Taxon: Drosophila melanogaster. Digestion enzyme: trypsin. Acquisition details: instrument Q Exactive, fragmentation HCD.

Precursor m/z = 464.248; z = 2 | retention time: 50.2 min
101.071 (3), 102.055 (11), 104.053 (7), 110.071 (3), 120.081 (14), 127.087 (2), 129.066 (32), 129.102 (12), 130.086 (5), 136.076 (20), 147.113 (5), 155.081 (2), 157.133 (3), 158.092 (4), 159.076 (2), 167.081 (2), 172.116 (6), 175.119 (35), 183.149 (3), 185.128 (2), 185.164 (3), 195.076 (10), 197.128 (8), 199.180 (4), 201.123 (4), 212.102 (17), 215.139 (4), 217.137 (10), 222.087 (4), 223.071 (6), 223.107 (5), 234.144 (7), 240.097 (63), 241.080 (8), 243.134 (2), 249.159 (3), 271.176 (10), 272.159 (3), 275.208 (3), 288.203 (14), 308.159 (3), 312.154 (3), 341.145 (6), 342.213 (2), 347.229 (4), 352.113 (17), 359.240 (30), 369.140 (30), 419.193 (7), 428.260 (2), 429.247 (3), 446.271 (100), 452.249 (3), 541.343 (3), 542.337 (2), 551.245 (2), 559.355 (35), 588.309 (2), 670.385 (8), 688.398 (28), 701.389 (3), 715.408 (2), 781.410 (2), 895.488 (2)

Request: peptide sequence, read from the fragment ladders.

Precursor m/z = 464.248, charge = 2+, neutral mass = 926.481 Da.

y ladder as read from the C-terminus, with water plus a proton (19.018) as the base:
y1 175.119: +156.101 = R
y2 288.203: +113.084 = L/I
y3 359.240: +71.037 = A
y4 446.271: +87.031 = S
y5 559.355: +113.084 = L/I
y6 688.398: +129.043 = E
MH+ - last y ion: 239.09 = a gap, not read here

Reading from the N-terminal end, the b series starts at a proton (1.007):
b? 240.097: +239.090 = a gap, not read here
b? 369.140: +129.043 = E

What the steps support is <gap 239.090>ELSALR; they leave the rest open. L is written for L/I.

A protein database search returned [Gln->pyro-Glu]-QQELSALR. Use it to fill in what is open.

[Gln->pyro-Glu]-QQ accounts for the 239.090 gap (calc. 239.091).
Peptide mass: 926.482 Da (calculated).

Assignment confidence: confident, 99%
Identified fragments:
m/z 175.119: y1 +R
m/z 288.203: y2 +L
m/z 359.240: y3 +A
m/z 446.271: y4 +S
m/z 559.355: y5 +L
m/z 688.398: y6 +E
m/z 240.097: b2 +[Gln->pyro-Glu]-QQ
m/z 369.140: b3 +E
m/z 158.092: y1-NH3
m/z 271.176: y2-NH3
m/z 342.213: y3-NH3
m/z 428.260: y4-H2O
m/z 429.247: y4-NH3
m/z 541.343: y5-H2O
m/z 670.385: y6-H2O
m/z 222.087: b2-H2O
m/z 223.071: b2-NH3
m/z 352.113: b3-NH3
m/z 551.245: b5-H2O
m/z 212.102: a2
m/z 341.145: a3
m/z 157.133: internal AL-CO
m/z 159.076: internal SA
m/z 185.128: internal AL
m/z 201.123: internal LS
m/z 215.139: internal EL-CO
m/z 243.134: internal EL
m/z 272.159: internal LSA
m/z 101.071: Q immonium
m/z 102.055: E immonium